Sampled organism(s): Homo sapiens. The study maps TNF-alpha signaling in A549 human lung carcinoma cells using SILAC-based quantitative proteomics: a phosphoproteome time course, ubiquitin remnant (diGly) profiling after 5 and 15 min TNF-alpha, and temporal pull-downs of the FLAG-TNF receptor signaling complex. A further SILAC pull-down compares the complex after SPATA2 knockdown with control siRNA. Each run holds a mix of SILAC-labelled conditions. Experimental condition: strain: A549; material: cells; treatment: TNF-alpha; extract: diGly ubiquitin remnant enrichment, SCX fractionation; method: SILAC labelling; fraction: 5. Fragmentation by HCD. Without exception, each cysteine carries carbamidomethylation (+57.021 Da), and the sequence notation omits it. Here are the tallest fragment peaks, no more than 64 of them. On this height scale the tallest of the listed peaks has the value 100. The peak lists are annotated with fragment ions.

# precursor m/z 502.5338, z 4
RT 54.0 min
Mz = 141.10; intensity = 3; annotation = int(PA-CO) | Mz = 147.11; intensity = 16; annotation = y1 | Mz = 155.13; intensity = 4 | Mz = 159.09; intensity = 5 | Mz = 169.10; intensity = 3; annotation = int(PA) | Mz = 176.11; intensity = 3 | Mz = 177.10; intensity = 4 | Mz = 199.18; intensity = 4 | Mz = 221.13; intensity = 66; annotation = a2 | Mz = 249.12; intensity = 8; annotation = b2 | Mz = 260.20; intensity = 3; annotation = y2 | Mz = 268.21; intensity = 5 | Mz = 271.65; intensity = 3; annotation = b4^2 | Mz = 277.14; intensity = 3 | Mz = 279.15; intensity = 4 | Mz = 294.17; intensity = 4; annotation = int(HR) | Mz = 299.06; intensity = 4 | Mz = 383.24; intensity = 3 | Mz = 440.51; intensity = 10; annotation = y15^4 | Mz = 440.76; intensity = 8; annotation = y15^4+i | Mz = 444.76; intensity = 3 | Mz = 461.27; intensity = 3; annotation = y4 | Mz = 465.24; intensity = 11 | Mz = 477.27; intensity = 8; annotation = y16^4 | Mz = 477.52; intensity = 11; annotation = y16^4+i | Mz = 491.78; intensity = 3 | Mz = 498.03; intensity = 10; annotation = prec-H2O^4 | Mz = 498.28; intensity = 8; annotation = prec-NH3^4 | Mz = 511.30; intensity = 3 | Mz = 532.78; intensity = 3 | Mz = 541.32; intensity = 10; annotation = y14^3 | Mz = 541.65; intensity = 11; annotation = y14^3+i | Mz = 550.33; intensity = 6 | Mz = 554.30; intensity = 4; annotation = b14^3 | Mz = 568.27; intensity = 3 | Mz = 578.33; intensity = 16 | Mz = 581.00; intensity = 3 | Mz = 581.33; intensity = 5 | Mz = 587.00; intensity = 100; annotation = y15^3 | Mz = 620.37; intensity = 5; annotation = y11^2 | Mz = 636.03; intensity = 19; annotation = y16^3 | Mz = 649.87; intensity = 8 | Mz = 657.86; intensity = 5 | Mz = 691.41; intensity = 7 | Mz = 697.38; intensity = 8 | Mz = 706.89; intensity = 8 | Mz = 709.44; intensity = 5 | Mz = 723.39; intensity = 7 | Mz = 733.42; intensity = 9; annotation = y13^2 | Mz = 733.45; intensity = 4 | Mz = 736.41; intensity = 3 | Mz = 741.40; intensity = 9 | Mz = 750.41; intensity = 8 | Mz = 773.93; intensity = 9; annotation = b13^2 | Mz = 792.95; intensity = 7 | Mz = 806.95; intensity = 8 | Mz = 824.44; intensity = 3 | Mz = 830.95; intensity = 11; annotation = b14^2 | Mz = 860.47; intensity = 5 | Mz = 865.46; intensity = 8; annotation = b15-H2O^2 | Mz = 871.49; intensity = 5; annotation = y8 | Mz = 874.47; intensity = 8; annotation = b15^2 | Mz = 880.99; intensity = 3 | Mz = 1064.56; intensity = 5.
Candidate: TFHRPELVRPALENSLK (prob. 0.99)
Elemental formula: C90H147N27O25 | Cleavages seen: 10 of 16 | Source protein: Aldo-keto reductase family 1 member C3 (AKR1C3, P42330) | Residues: 88-104 | Species: Homo sapiens | Stretches of unproven order: P5-E6, L7-R9, P10-E13